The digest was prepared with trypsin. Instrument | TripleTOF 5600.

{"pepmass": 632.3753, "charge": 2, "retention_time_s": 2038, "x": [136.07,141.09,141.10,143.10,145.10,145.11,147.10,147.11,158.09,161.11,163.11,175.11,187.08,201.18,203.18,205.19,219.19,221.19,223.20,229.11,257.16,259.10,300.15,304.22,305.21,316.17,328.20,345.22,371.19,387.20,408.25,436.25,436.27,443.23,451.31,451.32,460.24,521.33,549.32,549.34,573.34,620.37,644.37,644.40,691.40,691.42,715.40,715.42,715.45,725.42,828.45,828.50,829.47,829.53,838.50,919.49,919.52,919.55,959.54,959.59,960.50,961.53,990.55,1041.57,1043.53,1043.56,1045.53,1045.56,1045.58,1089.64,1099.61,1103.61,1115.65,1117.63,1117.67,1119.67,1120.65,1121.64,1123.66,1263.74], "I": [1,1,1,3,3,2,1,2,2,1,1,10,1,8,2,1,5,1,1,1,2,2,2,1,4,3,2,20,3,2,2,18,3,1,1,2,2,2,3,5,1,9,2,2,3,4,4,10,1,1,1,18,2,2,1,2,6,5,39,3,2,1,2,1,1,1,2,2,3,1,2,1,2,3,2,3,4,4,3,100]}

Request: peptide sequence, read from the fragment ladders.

Precursor at m/z 632.3753 and 2+, hence neutral mass 1262.736 Da.

y ions, from the C-terminus, starting at water plus a proton (19.018):
y? 345.22: +326.20 = a gap that this step does not resolve
y? 460.24: +115.02 = D
y? 573.34: +113.10 = L/I
y? 644.37: +71.03 = A
y? 715.42: +71.05 = A
y? 828.50: +113.08 = L/I
Step from the final y ion to the whole peptide (MH+): 435.24 = M with the terminal +304.21

For the b series, read from the N-terminus and start from a proton (1.007):
b1 436.25: +435.24 = M with the terminal +304.21
b2 549.34: +113.09 = L/I
b3 620.37: +71.03 = A
b4 691.40: +71.03 = A
b6 919.52: +228.12 = a gap that may be D + L/I, or E + V (this step gives no order)
b7 990.55: +71.03 = A
Delta (MH+ - H2O - last b): 255.18 = a gap that may be R + V (this step gives no order)

What the steps support is [+304.2054]-MLAALDA[255.18]; they leave the rest open. Mass does not tell L from I, so L stands for either.

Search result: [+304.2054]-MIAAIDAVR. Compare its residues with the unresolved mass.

255.18: VR, 255.170 by calculation
Peptide mass: 1262.732 Da (calculated).

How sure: very high
Explained peaks: 345.22 y_3 | 460.24 y_4 | 573.34 y_5 | 644.37 y_6 | 715.42 y_7 | 828.50 y_8 | 436.25 b_1 | 549.34 b_2 | 620.37 b_3 | 691.40 b_4 | 919.52 b_6 | 990.55 b_7 | 1089.64 b_8 | 158.09 y_1-NH3 | 257.16 y_2-NH3 | 328.20 y_3-NH3 | 443.23 y_4-NH3 | 1263.74 prec | 300.15 int. AID